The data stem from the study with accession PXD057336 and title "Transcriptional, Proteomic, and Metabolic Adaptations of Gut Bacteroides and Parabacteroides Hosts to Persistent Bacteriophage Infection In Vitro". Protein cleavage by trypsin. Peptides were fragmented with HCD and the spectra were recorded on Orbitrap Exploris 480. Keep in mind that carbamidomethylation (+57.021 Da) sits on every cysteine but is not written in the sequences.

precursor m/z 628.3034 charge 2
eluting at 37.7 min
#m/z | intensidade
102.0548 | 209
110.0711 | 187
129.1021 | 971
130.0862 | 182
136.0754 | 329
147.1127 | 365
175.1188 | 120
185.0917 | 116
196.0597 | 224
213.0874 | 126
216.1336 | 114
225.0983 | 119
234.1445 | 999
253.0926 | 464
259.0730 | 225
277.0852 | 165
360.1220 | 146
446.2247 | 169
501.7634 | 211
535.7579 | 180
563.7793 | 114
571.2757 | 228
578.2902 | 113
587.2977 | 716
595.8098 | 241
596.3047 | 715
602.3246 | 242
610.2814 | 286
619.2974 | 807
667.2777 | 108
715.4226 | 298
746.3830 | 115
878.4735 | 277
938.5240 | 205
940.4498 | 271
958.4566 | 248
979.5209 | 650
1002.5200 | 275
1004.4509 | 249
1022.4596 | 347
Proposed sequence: EM(ox)TYLRPDSK
Conf.: firm
Modifications: oxidation on M2 | Formula: C53H86N14O19S | Explained intensity: 64% | Backbone bonds with an ion: 7 of 9 | Source protein: S-adenosylmethionine synthase (metK, A0A415NB43) | Location: 157-166 | Organism: Bacteroides intestinalis | Neutral mass: 1254.592 Da | Residues the ladder does not order: Y4-L5, P7-D8
Peak labels: y1 +K at 147.11; y2 +S at 234.14; y4 +PD at 446.22; y5 +R at 602.32; y7 +YL at 878.47; y8 +T at 979.52; y9^2 +M(ox) at 563.78; b2 +EM(ox) at 277.09; b8 at 1022.46; y1-H2O at 129.10; y1-NH3 at 130.09; y2-H2O at 216.13; b2-CH4SO at 213.09; b2-H2O at 259.07; b3-H2O at 360.12; b6-CH4SO at 746.38; b8-CH4SO at 958.46; b8-H2O at 1004.45; a1 at 102.05; precursor-CH4SO^2 at 596.30; precursor-H2O^2 at 619.30; Y immonium at 136.08